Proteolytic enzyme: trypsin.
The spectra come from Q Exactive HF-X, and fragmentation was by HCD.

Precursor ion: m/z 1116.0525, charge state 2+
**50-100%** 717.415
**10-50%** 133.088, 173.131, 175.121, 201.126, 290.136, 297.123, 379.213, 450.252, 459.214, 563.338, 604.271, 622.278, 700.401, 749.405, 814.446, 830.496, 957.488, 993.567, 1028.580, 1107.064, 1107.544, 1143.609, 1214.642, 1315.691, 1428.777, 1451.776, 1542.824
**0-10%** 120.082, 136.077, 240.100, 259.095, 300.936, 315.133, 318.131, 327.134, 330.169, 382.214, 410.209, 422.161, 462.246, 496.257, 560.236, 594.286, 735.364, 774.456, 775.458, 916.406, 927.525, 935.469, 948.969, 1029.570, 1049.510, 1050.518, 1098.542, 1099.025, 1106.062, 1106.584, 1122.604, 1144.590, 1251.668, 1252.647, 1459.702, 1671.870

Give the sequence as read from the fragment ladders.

The precursor appears at m/z 1116.0525 with charge 2+; its neutral mass is 2230.090 Da.

We read the y series from the C-terminus, starting from water plus a proton (19.018):
y1 175.121: +156.103 = R
y3 379.213: +204.092 = a gap that fits F + G (order open)
y4 450.252: +71.039 = A
y5 563.338: +113.086 = L/I
y6 700.401: +137.063 = H
y7 814.446: +114.045 = N
y8 927.525: +113.079 = L/I
y9 1028.580: +101.055 = T
y10 1143.609: +115.029 = D
y11 1214.642: +71.033 = A
y12 1315.691: +101.049 = T
y13 1428.777: +113.086 = L/I
y14 1542.824: +114.047 = N
y15 1671.870: +129.046 = E
MH+ exceeds the last y ion by 559.23, corresponding to a gap that this step does not resolve

Series: b; read from: N-terminus; start: a proton (1.007):
b2 318.131: +317.124 = a gap that fits M + W (order open)
b(n) 560.236: +242.105 = a gap that fits N + Q (order open)
b(n) 916.406: +356.170 = a gap that this step does not resolve

From these steps alone: [317.124][242.105]ENLTADTLNHLA[204.092]R. L = Leu or Ile.

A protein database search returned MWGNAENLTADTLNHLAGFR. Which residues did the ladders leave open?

The gap of 317.124 is MW, calculated 317.120.
The gap of 242.105 is GNA, calculated 242.102.
The gap of 204.092 is GF, calculated 204.090.
Peptide mass: 2230.059 Da (calculated).

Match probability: 0.99
Fragment annotation: 120.082 -> imm F, 175.121 -> y1, 290.136 -> a2, 297.123 -> internal NAE-H2O, 315.133 -> internal NAE, 318.131 -> b2, 330.169 -> internal DTL, 379.213 -> y3, 450.252 -> y4, 560.236 -> b5, 563.338 -> y5, 700.401 -> y6, 814.446 -> y7, 916.406 -> b8, 927.525 -> y8, 948.969 -> y18-NH3^2, 957.488 -> y18^2, 1028.580 -> y9, 1050.518 -> y19^2, 1107.544 -> precursor-NH3^2, 1143.609 -> y10, 1214.642 -> y11, 1315.691 -> y12, 1428.777 -> y13, 1542.824 -> y14, 1671.870 -> y15